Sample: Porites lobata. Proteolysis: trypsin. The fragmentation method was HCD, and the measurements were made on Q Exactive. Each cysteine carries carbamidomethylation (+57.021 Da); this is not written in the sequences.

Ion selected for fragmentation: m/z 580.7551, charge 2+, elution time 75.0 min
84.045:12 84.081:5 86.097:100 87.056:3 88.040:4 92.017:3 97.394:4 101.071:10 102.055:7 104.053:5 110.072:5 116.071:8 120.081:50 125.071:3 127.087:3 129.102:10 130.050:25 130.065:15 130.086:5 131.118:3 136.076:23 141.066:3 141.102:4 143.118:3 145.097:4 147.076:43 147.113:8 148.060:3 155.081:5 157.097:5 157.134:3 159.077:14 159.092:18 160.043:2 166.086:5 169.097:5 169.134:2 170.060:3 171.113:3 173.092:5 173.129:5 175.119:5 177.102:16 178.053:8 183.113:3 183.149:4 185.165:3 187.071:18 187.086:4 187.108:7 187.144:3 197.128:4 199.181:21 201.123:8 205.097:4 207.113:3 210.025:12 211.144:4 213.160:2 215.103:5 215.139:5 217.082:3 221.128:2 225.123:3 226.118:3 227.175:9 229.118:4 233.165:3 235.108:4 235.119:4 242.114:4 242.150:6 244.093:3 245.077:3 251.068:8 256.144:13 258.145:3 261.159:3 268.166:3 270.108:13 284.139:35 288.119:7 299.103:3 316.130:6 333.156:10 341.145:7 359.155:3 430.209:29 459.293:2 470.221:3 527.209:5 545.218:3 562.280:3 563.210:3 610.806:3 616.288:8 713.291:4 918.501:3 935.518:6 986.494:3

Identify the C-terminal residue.
Glutamine (Q).

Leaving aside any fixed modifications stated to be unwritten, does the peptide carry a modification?
Nope.

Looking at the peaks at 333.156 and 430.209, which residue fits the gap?
Spacing 97.053 -> proline (P), residue mass 97.053.

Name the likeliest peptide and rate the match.
DATAGEWPWQ
Match probability: 99%

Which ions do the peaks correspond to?
84.045	immonium E-H2O
88.040	a1
101.071	immonium Q
102.055	immonium E
130.050	y1-NH3
147.076	y1
159.077	a2
159.092	immonium W
187.071	b2
270.108	b3-H2O
288.119	b3
316.130	y2-NH3
333.156	y2
341.145	b4-H2O
359.155	b4
430.209	y3
470.221	internal WPW
527.209	b6-H2O
545.218	b6
616.288	y4
713.291	b7-H2O

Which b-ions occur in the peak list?
b2, b3, b4 and b6.

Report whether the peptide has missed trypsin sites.
There are none.

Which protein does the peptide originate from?
Peptidase S1 domain-containing protein (PLOB_00016571, A0ABN8MUU0), residues 69 to 78.